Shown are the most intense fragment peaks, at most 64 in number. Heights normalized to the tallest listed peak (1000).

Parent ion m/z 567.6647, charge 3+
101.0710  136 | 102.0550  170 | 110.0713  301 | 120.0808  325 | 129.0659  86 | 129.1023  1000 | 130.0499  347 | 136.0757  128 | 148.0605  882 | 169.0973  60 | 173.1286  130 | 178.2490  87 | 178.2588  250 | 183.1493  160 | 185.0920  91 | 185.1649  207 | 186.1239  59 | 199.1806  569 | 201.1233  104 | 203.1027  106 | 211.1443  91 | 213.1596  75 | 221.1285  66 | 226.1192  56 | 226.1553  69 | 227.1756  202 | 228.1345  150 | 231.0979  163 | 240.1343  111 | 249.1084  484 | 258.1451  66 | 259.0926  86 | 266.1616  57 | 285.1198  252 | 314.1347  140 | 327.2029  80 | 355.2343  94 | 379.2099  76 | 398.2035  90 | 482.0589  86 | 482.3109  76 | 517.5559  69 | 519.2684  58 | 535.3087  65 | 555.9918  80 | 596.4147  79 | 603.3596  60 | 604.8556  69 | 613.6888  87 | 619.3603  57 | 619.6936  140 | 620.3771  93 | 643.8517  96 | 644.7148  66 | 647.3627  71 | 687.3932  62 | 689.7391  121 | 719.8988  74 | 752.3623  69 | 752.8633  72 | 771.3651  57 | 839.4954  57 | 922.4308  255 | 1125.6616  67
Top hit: IIQKLQDKATVLTTE
Match confidence: fairly high
PTMs: none; Elemental formula: C75H133N19O25; Calculated monoisotopic mass: 1699.9720 Da; Explained intensity: 33%; Bond coverage: 6 of 14; Protein's organism: Homo sapiens; Observed mass: 1699.972 Da; Order taken from the database: K4-L5, Q6-D7, K8-T13
Matched peaks: 101.0710 is imm. Q, 102.0550 is imm. E, 130.0499 is y1-H2O+, 148.0605 is y1+, 199.1806 is a2+, 227.1756 is b2+, 231.0979 is y2-H2O+, 249.1084 is y2+, 355.2343 is b3+, 596.4147 is b5+, 839.4954 is b7+

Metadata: Sampled organism(s): Homo sapiens. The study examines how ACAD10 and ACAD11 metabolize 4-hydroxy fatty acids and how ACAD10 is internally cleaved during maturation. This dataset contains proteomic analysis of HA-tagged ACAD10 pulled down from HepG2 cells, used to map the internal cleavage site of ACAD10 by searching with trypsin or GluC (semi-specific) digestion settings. The enzyme used for digestion was Glu-C. Fragmentation: HCD; instrument: Orbitrap Fusion Lumos.